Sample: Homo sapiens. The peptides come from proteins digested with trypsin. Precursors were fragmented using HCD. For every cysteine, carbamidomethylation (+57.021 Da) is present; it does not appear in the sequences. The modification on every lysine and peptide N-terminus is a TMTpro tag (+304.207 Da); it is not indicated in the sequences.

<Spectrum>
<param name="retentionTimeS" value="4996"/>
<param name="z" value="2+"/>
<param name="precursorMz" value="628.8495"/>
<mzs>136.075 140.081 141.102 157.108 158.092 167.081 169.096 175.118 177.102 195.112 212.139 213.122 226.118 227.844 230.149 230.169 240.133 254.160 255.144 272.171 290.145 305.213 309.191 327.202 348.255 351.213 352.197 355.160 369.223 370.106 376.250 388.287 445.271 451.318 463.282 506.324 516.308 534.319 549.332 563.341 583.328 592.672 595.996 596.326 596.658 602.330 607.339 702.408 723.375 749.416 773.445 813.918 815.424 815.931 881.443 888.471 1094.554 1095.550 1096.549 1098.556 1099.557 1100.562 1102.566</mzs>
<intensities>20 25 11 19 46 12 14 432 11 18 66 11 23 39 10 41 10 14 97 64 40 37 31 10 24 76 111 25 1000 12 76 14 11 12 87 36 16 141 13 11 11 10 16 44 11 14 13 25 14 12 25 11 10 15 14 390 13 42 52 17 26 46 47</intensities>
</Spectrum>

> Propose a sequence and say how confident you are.
ASAPAADPPR (almost certain)

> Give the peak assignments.
175.118  y1
272.171  y2
369.223  y3
723.375  y7
881.443  y9
376.250  b1
463.282  b2
534.319  b3
702.408  b5
773.445  b6
888.471  b7
157.108  y1-H2O
158.092  y1-NH3
254.160  y2-H2O
255.144  y2-NH3
351.213  y3-H2O
352.197  y3-NH3
445.271  b2-H2O
516.308  b3-H2O
348.255  a1
506.324  a3
141.102  internal-AP-CO
169.096  internal-AP
195.112  internal-PP
240.133  internal-APA
355.160  internal-PAAD
305.213  cleaved tag

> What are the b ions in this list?
b1, b2, b3, b5, b6 and b7.

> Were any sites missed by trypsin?
Zero.

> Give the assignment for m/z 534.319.
Assignment for m/z 534.319: b3, i.e. the first 3 residues (ASA), charge 1+.